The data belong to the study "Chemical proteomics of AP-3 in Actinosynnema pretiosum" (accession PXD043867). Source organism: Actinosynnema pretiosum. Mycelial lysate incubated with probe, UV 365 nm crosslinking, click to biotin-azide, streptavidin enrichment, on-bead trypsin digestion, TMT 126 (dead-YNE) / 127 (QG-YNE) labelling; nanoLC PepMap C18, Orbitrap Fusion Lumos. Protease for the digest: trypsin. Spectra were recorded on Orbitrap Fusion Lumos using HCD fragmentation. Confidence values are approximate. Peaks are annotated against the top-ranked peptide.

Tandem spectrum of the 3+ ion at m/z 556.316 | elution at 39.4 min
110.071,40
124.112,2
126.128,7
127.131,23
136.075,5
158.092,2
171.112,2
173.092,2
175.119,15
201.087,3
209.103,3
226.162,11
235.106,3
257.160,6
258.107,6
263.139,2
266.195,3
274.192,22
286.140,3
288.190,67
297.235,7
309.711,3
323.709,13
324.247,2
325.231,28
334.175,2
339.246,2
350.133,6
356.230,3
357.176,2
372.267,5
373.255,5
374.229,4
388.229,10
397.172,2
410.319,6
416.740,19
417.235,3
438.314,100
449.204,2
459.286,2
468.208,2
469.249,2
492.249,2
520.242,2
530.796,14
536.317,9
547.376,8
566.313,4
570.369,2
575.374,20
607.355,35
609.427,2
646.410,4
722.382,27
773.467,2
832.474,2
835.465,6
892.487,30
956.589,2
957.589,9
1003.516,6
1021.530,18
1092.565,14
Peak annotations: 175.119 (y1), 274.192 (y2), 373.255 (y3), 536.317 (y4), 607.355 (y5), 722.382 (y6), 835.465 (y7), 892.487 (y8), 1021.530 (y9), 1092.565 (y10), 438.314 (b4), 575.374 (b5), 288.190 (b5^2), 646.410 (b6), 323.709 (b6^2), 388.229 (b7^2), 832.474 (b8), 416.740 (b8^2), 530.796 (b10^2), 566.313 (b11^2), 158.092 (y1-NH3), 257.160 (y2-NH3), 356.230 (y3-NH3), 1003.516 (y9-H2O), 547.376 (a5), 171.112 (int. GL), 173.092 (int. AE-CO), 201.087 (int. AE), 209.103 (int. HA), 258.107 (int. AEG), 263.139 (int. YV), 286.140 (int. GLD), 334.175 (int. AYV), 350.133 (int. DAY), 357.176 (int. GLDA), 449.204 (int. DAYV), 110.071 (immonium H), 136.075 (immonium Y)
Candidate sequences:
1. PKVLHAEGLDAYVVR	0.99
Mods: none; Theoretical neutral mass: 1665.9202 Da; Bond coverage: 11 of 14; Source protein: CTP synthase (pyrG, A0AA45L4P9); Residues: 259-273; Neutral mass: 1665.926 Da; Stretches of unproven order: P1-L4